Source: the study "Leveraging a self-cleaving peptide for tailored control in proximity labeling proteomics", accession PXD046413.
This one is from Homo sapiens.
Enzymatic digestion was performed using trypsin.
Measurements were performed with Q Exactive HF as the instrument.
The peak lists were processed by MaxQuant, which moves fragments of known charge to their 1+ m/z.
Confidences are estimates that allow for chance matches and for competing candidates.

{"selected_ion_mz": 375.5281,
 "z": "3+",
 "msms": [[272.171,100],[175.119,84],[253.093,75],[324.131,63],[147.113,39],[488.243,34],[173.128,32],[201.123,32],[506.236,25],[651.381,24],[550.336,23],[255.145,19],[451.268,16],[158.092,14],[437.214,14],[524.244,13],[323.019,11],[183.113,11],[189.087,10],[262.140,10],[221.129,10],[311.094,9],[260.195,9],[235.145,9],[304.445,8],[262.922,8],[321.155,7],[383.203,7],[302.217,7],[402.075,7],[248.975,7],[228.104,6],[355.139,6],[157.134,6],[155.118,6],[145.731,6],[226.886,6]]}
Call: DHAISLSEPR
Reliability: 99%
Modified residues: none
Elemental formula: C47H77N15O17
Backbone bonds with an ion: 7 of 9
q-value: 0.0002
Neutral mass: 1123.562 Da
Stretches of unproven order: D1-H2, S7-E8
Assigned peaks: {"y(1)-NH3+": 158.09, "internal IS-CO": 173.13, "y(1)+": 175.12, "internal IS-H2O": 183.11, "internal IS": 201.12, "b(2)+": 253.09, "y(2)-NH3+": 255.15, "y(2)+": 272.17, "b(3)+": 324.13, "y(3)-H2O+": 383.20, "b(4)+": 437.21, "y(4)+": 488.24, "b(5)-H2O+": 506.24, "b(5)+": 524.24}